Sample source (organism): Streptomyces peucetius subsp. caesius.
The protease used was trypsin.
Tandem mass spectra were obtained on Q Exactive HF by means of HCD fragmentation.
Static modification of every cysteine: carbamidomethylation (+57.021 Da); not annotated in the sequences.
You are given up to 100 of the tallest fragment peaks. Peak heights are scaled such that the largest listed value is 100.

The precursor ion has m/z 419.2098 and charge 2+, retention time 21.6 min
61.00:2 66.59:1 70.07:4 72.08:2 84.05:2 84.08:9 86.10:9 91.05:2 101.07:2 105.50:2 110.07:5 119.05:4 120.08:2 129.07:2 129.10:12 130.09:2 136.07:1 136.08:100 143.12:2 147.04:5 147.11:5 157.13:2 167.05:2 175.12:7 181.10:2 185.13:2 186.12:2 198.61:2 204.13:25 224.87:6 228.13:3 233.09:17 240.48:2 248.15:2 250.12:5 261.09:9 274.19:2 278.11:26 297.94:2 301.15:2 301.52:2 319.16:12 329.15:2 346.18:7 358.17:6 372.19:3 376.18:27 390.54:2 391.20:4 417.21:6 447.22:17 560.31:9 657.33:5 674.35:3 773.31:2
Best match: YNLAGN(deam)GK
P(correct): 0.99
Theoretical neutral mass: 836.4028 Da
Error: +2.6 ppm
Backbone bonds with an ion: 7 of 7
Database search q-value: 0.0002
Source protein: Dihydrolipoyl dehydrogenase (lpdA, A0ABY6I409)
Position in protein: 375-382
Species: Streptomyces peucetius
Neutral mass: 836.405 Da
Residues the ladder does not order: none
Ion assignments: 147.11 -> y1, 204.13 -> y2, 319.16 -> y3, 376.18 -> y4, 447.22 -> y5, 560.31 -> y6, 674.35 -> y7, 278.11 -> b2, 391.20 -> b3, 129.10 -> y1-H2O, 130.09 -> y1-NH3, 186.12 -> y2-H2O, 301.15 -> y3-H2O, 358.17 -> y4-H2O, 261.09 -> b2-NH3, 250.12 -> a2, 101.07 -> AG-CO internal, 129.07 -> AG internal, 157.13 -> LA-CO internal, 185.13 -> LA internal, 228.13 -> NL internal, 84.08 -> immonium K-NH3, 86.10 -> immonium L/I, 136.08 -> immonium Y